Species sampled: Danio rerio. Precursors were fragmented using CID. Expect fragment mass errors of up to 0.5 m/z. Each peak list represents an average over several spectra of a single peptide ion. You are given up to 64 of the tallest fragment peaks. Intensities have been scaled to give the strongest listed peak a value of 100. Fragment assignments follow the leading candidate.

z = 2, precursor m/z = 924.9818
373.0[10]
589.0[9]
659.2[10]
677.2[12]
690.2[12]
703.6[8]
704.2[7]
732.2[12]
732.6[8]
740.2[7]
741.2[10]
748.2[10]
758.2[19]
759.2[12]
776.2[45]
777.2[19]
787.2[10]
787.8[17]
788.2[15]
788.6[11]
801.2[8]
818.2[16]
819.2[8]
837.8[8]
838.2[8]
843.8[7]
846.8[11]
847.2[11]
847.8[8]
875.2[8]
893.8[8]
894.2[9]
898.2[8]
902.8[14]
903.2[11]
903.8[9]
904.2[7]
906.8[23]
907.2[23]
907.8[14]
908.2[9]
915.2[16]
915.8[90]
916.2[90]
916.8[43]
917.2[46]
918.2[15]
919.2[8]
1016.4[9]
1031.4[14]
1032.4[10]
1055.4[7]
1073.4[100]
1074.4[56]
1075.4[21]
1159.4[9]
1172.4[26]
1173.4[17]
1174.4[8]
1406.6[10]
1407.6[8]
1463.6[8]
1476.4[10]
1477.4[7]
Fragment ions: [(373.0, "y3 +TPR"), (589.0, "y5 +SE"), (690.2, "y6 +T"), (818.2, "y7 +Q"), (1016.4, "y9 +VV"), (1073.4, "y10 +G"), (1172.4, "y11 +V"), (1406.6, "y13 +PH"), (704.2, "y13++"), (1463.6, "y14 +G"), (732.2, "y14++"), (846.8, "y16++ +TQ"), (875.2, "y17++ +G"), (677.2, "b7"), (776.2, "b8 +V"), (1031.4, "b11 +GVV"), (1159.4, "b12 +Q"), (801.2, "y7-NH3"), (1055.4, "y10-H2O"), (659.2, "b7-H2O"), (758.2, "b8-H2O"), (748.2, "a8"), (837.8, "b17++ or y16-H2O++"), (916.2, "precursor-H2O++"), (777.2, "b8 iso1"), (819.2, "y7 iso1"), (1032.4, "b11 iso1"), (1074.4, "y10 iso1"), (1173.4, "y11 iso1"), (1407.6, "y13 iso1")]
First choice: VGTQGPHVGVVQTSETPR (very strong)
Modified residues: none | Elemental formula: C78H129N25O27 | Intensity explained: 53% | Residues whose order the peaks leave open: T3-Q4, P6-H7, S14-E15, T16-R18